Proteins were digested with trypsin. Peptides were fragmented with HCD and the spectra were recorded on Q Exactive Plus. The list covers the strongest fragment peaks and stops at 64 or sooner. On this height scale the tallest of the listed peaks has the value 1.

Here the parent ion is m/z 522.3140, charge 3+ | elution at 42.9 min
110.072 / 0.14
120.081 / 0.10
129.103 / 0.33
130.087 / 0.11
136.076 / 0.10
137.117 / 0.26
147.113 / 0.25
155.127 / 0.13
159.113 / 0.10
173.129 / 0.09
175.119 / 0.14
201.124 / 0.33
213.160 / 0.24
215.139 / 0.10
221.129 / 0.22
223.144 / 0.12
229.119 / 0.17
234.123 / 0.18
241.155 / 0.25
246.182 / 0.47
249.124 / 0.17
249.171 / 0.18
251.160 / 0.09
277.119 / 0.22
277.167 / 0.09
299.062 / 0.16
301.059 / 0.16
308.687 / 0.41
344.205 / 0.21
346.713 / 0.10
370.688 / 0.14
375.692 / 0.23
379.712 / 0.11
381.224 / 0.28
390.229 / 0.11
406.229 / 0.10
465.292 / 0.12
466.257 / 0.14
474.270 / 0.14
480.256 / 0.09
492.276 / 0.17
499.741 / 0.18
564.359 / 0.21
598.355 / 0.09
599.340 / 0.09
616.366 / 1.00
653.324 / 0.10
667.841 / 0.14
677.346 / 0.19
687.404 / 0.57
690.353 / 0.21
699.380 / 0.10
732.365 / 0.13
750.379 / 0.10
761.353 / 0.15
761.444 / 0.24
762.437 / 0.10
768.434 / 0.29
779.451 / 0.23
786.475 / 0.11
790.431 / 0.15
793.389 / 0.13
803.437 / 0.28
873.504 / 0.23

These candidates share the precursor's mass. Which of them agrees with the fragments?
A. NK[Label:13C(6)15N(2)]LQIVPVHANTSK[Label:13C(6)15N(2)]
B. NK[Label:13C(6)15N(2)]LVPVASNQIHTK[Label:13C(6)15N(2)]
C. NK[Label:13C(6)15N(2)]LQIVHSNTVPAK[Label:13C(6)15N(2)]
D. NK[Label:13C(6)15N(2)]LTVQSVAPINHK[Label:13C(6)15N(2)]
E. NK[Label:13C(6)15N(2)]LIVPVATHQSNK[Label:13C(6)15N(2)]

Best fit: D
Looking at matched b and y ions, we get 2 for A, 2 for B, 2 for C, 14 for D and 3 for E.

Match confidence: 0.90
Interpreted peaks:
- Imm-H, 110.072
- y1-H2O, 137.117
- y1, 155.127
- b2, 251.160
- y5^2, 308.687
- y6^2, 344.205
- b6^2, 346.713
- b7-H2O^2, 381.224
- b7^2, 390.229
- y3, 406.229
- b4, 465.292
- y9-H2O^2, 492.276
- b5, 564.359
- y5-NH3, 599.340
- y5, 616.366
- y6, 687.404
- b7-H2O, 761.444
- b7, 779.451
- y7, 786.475
- y8, 873.504